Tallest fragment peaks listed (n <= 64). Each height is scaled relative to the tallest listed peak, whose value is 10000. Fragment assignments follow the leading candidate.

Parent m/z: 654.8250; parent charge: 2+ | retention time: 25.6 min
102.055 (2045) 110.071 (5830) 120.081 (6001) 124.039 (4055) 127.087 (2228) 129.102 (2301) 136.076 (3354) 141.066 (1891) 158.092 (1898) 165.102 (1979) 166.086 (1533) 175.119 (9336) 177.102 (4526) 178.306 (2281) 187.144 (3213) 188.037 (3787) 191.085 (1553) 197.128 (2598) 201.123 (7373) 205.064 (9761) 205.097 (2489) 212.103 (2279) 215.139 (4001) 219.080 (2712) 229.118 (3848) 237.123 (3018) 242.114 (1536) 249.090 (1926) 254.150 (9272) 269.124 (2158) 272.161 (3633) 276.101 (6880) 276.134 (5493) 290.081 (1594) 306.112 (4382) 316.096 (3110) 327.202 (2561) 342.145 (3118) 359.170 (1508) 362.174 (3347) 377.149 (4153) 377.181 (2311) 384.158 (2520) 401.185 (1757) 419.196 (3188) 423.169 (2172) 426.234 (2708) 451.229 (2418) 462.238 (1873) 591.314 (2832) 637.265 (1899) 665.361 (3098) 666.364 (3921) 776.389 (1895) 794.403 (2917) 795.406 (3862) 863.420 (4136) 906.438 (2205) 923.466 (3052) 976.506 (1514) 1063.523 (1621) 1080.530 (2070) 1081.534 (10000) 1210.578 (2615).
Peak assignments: 175.119 = y1, 451.229 = y3, 665.361 = y5, 794.403 = y6, 1080.530 = y9, 229.118 = b2, 158.092 = y1-NH3, 776.389 = y6-H2O, 201.123 = a2, 102.055 = imm. E, 120.081 = imm. F
Leading candidate: VEGTQETLFER
Conf.: confident
Close rivals: -
Mass error: -0.2 ppm | Cleavages seen: 5 of 10 | Taxon: Scylla paramamosain | Peptide ends: one end was not made by the enzyme | Residues the ladder does not order: V1-E2, G3-Q5, T7-L8, F9-E10

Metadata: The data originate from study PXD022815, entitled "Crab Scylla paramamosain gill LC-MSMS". Organism of origin: Scylla paramamosain. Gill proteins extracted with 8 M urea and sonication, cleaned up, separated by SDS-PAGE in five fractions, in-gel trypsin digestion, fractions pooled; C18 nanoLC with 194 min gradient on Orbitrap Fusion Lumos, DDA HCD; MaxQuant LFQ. The proteins had been digested by trypsin. Peptides were fragmented with HCD and the spectra were recorded on Orbitrap Fusion Lumos.